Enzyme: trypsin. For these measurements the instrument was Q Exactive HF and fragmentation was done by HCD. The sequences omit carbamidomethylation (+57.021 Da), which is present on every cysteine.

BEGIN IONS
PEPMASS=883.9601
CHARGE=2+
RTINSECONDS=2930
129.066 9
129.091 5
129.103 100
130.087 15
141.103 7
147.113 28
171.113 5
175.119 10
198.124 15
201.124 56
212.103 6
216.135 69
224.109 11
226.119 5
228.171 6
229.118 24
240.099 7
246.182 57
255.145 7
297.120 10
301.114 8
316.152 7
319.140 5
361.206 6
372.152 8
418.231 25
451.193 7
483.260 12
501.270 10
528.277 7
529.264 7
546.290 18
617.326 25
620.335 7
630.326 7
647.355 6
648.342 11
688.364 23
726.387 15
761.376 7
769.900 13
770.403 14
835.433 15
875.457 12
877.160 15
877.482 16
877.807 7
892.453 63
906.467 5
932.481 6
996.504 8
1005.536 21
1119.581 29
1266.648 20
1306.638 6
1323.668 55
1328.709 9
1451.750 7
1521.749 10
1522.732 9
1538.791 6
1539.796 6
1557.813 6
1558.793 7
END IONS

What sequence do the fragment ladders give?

The neutral mass of the precursor (m/z 883.9601, 2+) is 1765.906 Da.

y-ion ladder, read starting at the C-terminus, from H2O plus a proton (19.018):
y1 147.113: +128.095 = K
y2 246.182: +99.069 = V
y3 361.206: +115.024 = D
y4 418.231: +57.025 = G
y5 546.290: +128.059 = Q
y6 617.326: +71.036 = A
y7 688.364: +71.038 = A
y8 835.433: +147.069 = F
y9 892.453: +57.020 = G
y10 1005.536: +113.083 = L/I
y11 1119.581: +114.045 = N
y12 1266.648: +147.067 = F
y13 1323.668: +57.020 = G
y14 1451.750: +128.082 = K
y15 1538.791: +87.041 = S
Going from the last y ion to the whole peptide (MH+): 228.12 = a gap that could be D + L/I, or E + V

b series (read from the N-terminus; start 1.007, a proton):
b2 229.118: +228.111 = a gap that could be D + L/I, or E + V, or M + P
b3 316.152: +87.034 = S
b5 501.270: +185.118 = a gap that could be G + K
b6 648.342: +147.072 = F
b8 875.457: +227.115 = a gap that could be L/I + N, or Q + V
b9 932.481: +57.024 = G
b ion 1521.749: +589.268 = a gap, not read here
From the end of the b ladder to the whole peptide (MH+, less water): 227.15 = a gap that could be A + R, or K + V

The steps fix <228.111>SKGFNLGFAAQGDVK, where a mass stands for residues that they leave open. Mass does not tell L from I, so L stands for either.

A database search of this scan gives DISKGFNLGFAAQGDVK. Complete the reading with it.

- DI: calculated 228.111, observed 228.111
Calculated mass 1765.900 Da; observed 1765.906 Da.

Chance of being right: 0.99
Fragment ions: 129.10 [y1-18] | 130.09 [y1-17] | 147.11 [y1] | 171.11 [int LG] | 198.12 [int SK-18] | 201.12 [a2] | 216.14 [int SK] | 228.17 [y2-18] | 229.12 [b2] | 246.18 [y2] | 301.11 [int QGD] | 316.15 [b3] | 319.14 [int GFN] | 361.21 [y3] | 372.15 [int AQGD] | 418.23 [y4] | 483.26 [b5-18] | 501.27 [b5] | 528.28 [y5-18] | 529.26 [y5-17] | 546.29 [y5] | 617.33 [y6] | 630.33 [b6-18] | 648.34 [b6] | 688.36 [y7] | 726.39 [y14^2] | 761.38 [b15^2] | 769.90 [y15^2] | 770.40 [y15^2+i] | 835.43 [y8] | 875.46 [b8] | 892.45 [y9] | 932.48 [b9] | 1005.54 [y10] | 1119.58 [y11] | 1266.65 [y12] | 1306.64 [y13-17] | 1323.67 [y13] | 1451.75 [y14] | 1521.75 [b15] | 1538.79 [y15] | 1539.80 [y15+i]